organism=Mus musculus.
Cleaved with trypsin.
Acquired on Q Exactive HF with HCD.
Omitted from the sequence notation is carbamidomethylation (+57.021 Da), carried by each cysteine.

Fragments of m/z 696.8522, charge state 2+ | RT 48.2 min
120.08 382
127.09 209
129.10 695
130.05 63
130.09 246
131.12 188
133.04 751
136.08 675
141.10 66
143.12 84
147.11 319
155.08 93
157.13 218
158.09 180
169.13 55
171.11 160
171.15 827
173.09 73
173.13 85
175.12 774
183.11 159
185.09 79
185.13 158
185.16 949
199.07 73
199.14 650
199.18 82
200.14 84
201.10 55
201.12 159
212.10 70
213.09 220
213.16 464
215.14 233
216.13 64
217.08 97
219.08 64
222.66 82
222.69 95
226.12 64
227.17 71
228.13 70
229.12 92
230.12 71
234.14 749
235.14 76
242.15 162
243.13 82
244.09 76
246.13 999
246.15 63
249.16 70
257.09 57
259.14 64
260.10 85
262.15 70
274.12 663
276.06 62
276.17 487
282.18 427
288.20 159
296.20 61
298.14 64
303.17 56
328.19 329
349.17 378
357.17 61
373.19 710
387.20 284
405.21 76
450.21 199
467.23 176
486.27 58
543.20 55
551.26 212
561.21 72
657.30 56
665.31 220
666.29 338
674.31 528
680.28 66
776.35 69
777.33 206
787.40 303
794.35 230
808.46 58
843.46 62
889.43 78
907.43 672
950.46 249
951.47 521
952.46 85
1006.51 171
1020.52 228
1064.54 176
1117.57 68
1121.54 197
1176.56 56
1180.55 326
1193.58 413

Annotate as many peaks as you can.
y1-H2O = 129.10; y1-NH3 = 130.09; C(cam) immonium = 133.04; y1 = 147.11; a2 = 185.16; b2 = 213.16; y2-H2O = 216.13; y2 = 234.14; y3 = 349.17; int(IQD) = 357.17; b3 = 373.19; int(LCI) = 387.20; y4 = 450.21; b4 = 486.27; y5 = 551.26; y6 = 666.29; y7-NH3 = 777.33; y7 = 794.35; y8-H2O = 889.43; y8 = 907.43; y9 = 1020.52; y10 = 1180.55

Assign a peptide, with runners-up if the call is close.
{"VLCIIQDTTN[Deamidated]SK": "confident, 99%"}

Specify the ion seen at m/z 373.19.
m/z 373.19 is labelled b3, which refers to the first 3 residues (VLC), charge 1+.